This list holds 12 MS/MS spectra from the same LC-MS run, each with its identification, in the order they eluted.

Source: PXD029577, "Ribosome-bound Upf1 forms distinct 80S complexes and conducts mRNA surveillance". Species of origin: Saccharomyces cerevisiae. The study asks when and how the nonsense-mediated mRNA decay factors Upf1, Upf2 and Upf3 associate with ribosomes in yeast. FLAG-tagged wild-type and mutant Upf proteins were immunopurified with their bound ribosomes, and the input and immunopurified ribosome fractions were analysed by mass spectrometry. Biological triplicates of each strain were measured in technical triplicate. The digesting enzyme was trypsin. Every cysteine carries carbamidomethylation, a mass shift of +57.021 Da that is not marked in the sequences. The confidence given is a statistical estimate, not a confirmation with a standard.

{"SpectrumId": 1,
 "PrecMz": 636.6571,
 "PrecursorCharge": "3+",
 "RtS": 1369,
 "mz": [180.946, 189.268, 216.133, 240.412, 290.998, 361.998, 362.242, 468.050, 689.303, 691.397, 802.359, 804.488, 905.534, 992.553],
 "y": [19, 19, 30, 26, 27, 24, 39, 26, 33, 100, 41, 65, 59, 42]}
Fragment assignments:
362.24 y3
691.40 y6
804.49 y7
905.53 y8
992.55 y9
802.36 b7
216.13 int SK
Candidate: KLDDSENNSTLSEISKK
P(correct): 0.90
Formula: C78H134N22O33
Calculated monoisotopic mass: 1906.9484 Da
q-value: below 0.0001

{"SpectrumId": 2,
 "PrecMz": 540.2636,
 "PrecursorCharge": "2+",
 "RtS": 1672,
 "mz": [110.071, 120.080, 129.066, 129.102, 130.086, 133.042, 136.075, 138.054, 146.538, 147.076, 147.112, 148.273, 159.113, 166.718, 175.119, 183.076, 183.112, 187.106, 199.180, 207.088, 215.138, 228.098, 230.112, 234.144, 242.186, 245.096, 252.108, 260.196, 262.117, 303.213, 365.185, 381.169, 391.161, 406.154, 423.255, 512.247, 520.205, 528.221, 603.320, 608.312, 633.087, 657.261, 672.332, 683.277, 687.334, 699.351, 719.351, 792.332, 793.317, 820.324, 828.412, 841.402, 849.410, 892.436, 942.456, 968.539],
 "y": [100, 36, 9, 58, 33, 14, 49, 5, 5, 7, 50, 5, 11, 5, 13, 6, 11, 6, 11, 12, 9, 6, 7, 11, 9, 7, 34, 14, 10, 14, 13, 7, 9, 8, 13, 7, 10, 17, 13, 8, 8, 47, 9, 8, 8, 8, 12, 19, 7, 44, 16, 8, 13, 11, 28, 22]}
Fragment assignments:
147.11 y1
260.20 y2
423.26 y3
828.41 y6
942.46 y7
252.11 b2
528.22 b4
657.26 b5
820.32 b6
129.10 y1-H2O
130.09 y1-NH3
242.19 y2-H2O
381.17 b3-H2O
792.33 a6
262.12 int NF
391.16 int NFE
520.21 int NFEE
110.07 H immonium
120.08 F immonium
136.08 Y immonium
Candidate: HNFEEYIK
P(correct): 0.99
Formula: C50H70N12O15
Calculated monoisotopic mass: 1078.5084 Da
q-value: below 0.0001

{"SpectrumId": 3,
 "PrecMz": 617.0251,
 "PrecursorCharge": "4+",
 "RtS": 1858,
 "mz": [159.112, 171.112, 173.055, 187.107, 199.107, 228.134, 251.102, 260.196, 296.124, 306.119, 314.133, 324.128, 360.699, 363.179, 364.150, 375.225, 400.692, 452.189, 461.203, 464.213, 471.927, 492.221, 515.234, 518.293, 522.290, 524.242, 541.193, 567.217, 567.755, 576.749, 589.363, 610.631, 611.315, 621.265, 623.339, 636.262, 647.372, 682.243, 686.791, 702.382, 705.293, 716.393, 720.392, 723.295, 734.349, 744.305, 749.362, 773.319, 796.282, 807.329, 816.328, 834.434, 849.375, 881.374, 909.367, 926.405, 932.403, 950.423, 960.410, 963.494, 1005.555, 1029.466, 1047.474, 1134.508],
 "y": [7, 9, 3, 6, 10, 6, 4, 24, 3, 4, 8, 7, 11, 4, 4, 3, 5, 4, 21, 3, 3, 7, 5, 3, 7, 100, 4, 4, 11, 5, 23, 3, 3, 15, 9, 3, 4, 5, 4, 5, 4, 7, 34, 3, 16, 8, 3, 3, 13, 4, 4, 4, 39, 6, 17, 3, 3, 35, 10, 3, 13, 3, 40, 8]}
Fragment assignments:
260.20 y2
375.23 y3
522.29 y4
623.34 y5
720.39 y6
360.70 y6 2+
834.43 y7
324.13 b3
452.19 b4
567.22 b5
682.24 b6
796.28 b8
909.37 b9
576.75 b11 2+
686.79 b13 2+
744.31 b14 2+
816.33 b16 2+
702.38 y6-H2O
306.12 b3-H2O
807.33 b16-H2O 2+
881.37 a9
228.13 int GGI
364.15 int TFD
461.20 int PTFD
464.21 int KDYG
Candidate: ADHQDDGGIKDYGDGSNPTFDIK
P(correct): 0.99
Formula: C104H153N29O41
Calculated monoisotopic mass: 2464.0779 Da
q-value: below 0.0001

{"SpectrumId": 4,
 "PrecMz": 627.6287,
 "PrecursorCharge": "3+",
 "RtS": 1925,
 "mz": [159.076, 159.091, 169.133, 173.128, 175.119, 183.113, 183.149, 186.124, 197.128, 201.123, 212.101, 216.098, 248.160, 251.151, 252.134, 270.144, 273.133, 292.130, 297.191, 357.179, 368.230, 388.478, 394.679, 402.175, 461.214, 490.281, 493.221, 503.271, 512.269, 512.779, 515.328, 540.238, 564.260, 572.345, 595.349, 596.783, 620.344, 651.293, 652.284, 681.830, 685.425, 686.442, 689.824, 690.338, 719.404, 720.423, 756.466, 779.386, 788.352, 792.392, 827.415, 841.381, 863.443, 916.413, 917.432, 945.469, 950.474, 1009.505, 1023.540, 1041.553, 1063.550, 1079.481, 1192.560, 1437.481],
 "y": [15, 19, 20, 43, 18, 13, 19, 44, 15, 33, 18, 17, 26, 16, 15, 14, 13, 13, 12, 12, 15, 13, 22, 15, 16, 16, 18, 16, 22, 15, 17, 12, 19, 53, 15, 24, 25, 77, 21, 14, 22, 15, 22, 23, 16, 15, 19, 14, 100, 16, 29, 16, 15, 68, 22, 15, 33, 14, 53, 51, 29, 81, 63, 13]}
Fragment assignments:
175.12 y1
493.22 y4
564.26 y5
651.29 y6
788.35 y7
394.68 y7 2+
916.41 y8
1079.48 y9
540.24 y9 2+
1192.56 y10
596.78 y10 2+
689.82 y11 2+
201.12 b2
183.11 b2-H2O
270.14 b3-H2O
173.13 a2
159.08 int SA
216.10 int TN
292.13 int YQ
159.09 W immonium
Candidate: LSSTNWLYQHSAACSR
P(correct): 0.99
Formula: C80H121N25O26S
Calculated monoisotopic mass: 1879.8635 Da
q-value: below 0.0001

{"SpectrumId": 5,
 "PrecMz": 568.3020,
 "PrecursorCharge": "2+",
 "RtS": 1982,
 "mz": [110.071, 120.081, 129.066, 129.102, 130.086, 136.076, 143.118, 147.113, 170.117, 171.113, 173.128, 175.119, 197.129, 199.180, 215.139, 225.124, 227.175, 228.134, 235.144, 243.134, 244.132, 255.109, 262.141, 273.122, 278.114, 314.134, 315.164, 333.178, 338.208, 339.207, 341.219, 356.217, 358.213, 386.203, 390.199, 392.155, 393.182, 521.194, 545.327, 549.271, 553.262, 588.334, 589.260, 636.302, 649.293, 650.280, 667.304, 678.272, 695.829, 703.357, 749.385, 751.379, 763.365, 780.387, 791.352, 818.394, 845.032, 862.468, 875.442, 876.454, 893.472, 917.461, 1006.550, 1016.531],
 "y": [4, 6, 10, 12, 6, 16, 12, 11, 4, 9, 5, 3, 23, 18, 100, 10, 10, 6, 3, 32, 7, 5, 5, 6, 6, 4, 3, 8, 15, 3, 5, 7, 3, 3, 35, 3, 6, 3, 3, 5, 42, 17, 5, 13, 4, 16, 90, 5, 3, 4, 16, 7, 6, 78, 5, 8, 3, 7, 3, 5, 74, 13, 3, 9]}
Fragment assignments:
147.11 y1
333.18 y3
390.20 y4
553.26 y5
667.30 y6
780.39 y7
893.47 y8
1006.55 y9
243.13 b2
356.22 b3
129.10 y1-H2O
130.09 y1-NH3
315.16 y3-H2O
649.29 y6-H2O
650.28 y6-NH3
763.37 y7-NH3
876.45 y8-NH3
225.12 b2-H2O
338.21 b3-H2O
215.14 a2
199.18 int IL-CO
227.18 int IL
278.11 int NY
341.22 int LLN
392.16 int NYGG
136.08 Y immonium
Candidate: EILLNYGGEK
P(correct): 0.99
Formula: C51H82N12O17
Calculated monoisotopic mass: 1134.5921 Da
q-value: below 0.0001
Probably co-isolated: VAGFSGGLVVDDPESKK, 3+, precursor 568.96. Ions: b2 171.11, b3 228.13, y5 588.33, y6 703.36, y7 818.39, y8 917.46, y9 1016.53

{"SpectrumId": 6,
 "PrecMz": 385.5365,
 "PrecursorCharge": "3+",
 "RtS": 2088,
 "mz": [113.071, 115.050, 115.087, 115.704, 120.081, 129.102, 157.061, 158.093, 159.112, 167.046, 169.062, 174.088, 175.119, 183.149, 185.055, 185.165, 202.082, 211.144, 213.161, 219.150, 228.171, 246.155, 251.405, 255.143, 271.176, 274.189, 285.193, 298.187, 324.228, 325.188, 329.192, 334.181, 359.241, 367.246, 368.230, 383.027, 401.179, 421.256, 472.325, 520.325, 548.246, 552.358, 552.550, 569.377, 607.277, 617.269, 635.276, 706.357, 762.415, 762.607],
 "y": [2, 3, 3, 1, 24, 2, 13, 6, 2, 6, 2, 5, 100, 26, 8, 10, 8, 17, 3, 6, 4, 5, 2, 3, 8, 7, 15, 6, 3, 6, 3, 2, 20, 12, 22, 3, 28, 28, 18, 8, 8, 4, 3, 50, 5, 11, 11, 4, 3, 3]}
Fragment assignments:
175.12 y1
274.19 y2
421.26 y3
520.33 y4
401.18 b3
548.25 b4
635.28 b5
158.09 y1-NH3
617.27 b5-H2O
120.08 F immonium
Candidate: REDFSVFVR
P(correct): 0.99
Formula: C52H79N15O15
Calculated monoisotopic mass: 1153.5880 Da
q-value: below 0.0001

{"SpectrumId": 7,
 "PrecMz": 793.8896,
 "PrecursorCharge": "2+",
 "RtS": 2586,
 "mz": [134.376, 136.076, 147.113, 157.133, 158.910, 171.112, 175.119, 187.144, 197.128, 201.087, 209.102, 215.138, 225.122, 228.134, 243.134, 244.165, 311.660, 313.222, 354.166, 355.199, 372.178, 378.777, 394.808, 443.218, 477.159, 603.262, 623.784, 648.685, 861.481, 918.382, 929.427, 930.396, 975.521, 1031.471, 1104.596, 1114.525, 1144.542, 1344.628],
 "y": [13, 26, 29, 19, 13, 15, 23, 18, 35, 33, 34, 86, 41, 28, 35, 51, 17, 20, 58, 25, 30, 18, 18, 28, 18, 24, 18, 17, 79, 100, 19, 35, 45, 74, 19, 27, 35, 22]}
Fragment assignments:
147.11 y1
244.17 y2
603.26 y5
918.38 y7
1031.47 y8
1144.54 y9
1344.63 y11
243.13 b2
372.18 b3
443.22 b4
355.20 y3-H2O
225.12 b2-H2O
354.17 b3-H2O
215.14 a2
201.09 int EA
Candidate: EIEAIIWEDDEPK
P(correct): 0.90
Formula: C71H107N15O26
Calculated monoisotopic mass: 1585.7512 Da
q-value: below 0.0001

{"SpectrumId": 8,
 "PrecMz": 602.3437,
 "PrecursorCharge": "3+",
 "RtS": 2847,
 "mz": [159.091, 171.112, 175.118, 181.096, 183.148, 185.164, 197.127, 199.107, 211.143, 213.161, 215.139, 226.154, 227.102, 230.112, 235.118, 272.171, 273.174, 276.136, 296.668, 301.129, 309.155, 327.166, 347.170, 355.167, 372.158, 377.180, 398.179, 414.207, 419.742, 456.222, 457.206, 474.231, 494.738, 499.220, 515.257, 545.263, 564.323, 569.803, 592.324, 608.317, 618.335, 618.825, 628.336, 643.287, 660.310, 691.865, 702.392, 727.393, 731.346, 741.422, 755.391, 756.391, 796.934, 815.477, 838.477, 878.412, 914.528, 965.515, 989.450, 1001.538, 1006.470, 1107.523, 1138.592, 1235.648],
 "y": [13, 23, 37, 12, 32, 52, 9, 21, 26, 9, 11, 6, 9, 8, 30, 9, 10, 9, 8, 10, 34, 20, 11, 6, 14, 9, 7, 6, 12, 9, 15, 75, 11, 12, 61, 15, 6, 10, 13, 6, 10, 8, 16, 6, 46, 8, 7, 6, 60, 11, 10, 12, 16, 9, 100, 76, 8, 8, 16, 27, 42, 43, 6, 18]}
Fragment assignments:
175.12 y1
515.26 y4
628.34 y5
741.42 y6
838.48 y7
419.74 y7 2+
1001.54 y8
1138.59 y9
569.80 y9 2+
1235.65 y10
618.34 y10 2+
691.87 y11 2+
796.93 y13 2+
213.16 b2
185.16 a2
398.18 int PHY
592.32 int PIFPH
608.32 int PHYPL
755.39 int PIFPHY
Candidate: VIPIFPHYPLIPNER
P(correct): 0.99
Formula: C88H133N21O20
Calculated monoisotopic mass: 1804.0036 Da
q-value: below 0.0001

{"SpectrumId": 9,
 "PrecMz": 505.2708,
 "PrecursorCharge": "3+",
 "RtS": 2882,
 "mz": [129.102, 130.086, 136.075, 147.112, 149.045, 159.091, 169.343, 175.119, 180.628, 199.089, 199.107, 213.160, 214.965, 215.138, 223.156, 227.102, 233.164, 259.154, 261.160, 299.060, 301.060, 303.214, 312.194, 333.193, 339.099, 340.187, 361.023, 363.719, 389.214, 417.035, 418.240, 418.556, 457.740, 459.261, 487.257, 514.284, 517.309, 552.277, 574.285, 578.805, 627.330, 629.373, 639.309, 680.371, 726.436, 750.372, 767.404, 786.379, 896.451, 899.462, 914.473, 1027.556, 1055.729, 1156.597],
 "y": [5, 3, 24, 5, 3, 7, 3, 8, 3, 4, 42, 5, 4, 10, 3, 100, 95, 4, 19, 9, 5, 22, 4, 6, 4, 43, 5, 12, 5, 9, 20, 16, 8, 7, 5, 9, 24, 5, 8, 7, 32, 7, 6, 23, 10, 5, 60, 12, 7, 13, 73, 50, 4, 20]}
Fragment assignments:
147.11 y1
303.21 y2
418.24 y3
517.31 y4
259.15 y4 2+
680.37 y5
767.40 y6
914.47 y7
457.74 y7 2+
1027.56 y8
514.28 y8 2+
1156.60 y9
578.81 y9 2+
627.33 y10 2+
418.56 y10 3+
261.16 b2
487.26 b4
129.10 y1-H2O
130.09 y1-NH3
750.37 y6-NH3
233.16 a2
459.26 a4
199.11 int PE-CO
227.10 int PE
340.19 int LPE
574.29 int PEIFS
136.08 Y immonium
Candidate: FLPEIFSYVDRK
P(correct): 0.99
Formula: C73H108N16O19
Calculated monoisotopic mass: 1512.7977 Da
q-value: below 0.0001

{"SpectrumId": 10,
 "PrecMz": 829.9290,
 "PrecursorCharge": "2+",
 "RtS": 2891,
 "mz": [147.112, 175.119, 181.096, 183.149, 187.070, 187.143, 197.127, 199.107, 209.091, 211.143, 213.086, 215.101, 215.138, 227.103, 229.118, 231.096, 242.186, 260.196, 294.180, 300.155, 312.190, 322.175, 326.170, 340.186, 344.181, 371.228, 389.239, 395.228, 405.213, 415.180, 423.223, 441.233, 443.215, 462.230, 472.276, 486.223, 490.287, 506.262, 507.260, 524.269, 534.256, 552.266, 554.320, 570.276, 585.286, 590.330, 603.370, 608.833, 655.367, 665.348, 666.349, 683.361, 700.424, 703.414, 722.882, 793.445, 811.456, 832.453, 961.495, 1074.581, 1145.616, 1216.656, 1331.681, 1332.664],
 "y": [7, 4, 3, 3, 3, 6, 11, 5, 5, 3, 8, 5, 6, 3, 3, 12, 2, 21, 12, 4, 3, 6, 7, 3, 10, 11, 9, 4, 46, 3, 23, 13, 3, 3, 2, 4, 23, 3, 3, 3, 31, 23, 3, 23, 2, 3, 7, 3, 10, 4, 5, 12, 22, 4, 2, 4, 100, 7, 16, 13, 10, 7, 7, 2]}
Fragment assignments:
175.12 y1
462.23 y4
590.33 y5
703.41 y6
832.45 y7
961.50 y8
1074.58 y9
1145.62 y10
1216.66 y11
608.83 y11 2+
1331.68 y12
666.35 y12 2+
722.88 y13 2+
215.10 b2
443.22 b4
585.29 b6
Candidate: VDLDAAIEELKEASR
P(correct): 0.90
Formula: C70H119N19O27
Calculated monoisotopic mass: 1657.8523 Da
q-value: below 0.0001

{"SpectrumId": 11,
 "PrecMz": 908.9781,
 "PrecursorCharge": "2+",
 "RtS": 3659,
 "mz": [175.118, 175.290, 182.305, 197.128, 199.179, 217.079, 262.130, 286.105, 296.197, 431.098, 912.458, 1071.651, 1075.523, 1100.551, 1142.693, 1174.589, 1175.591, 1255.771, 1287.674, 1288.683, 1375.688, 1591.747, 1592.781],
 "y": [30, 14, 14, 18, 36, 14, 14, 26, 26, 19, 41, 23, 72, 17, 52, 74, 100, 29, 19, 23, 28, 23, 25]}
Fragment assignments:
175.12 y1
912.46 y7
1075.52 y8
1174.59 y9
1287.67 y10
296.20 b3-H2O
199.18 a2
1175.59 y9 isotope
1288.68 y10 isotope
Candidate: LLSESIVYFENSIFR
P(correct): 0.90
Formula: C85H129N19O25
Calculated monoisotopic mass: 1815.9407 Da
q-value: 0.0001

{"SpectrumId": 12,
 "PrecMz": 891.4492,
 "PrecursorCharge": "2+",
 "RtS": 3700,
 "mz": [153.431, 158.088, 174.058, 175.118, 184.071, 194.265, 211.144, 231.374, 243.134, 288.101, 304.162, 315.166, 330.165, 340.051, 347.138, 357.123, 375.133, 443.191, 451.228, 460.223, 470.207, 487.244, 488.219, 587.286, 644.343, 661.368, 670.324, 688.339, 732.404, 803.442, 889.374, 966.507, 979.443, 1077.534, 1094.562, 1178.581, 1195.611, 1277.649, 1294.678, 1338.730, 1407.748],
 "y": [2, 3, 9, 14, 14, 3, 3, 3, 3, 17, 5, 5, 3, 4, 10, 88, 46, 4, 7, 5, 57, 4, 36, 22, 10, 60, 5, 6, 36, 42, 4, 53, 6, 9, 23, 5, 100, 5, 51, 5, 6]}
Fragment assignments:
175.12 y1
304.16 y2
451.23 y3
661.37 y5
732.40 y6
803.44 y7
966.51 y8
1094.56 y9
1195.61 y10
1294.68 y11
1407.75 y12
174.06 b1
288.10 b2
375.13 b3
488.22 b4
587.29 b5
688.34 b6
979.44 b8
644.34 y5-NH3
1077.53 y9-NH3
1178.58 y10-NH3
1277.65 y11-NH3
357.12 b3-H2O
470.21 b4-H2O
670.32 b6-H2O
347.14 a3
460.22 a4
211.14 int PL
315.17 int NSL
Candidate: [+42.0106]-MNSLVTQYAAPLFER
P(correct): 0.99
Formula: C80H124N20O24S
Calculated monoisotopic mass: 1780.8818 Da
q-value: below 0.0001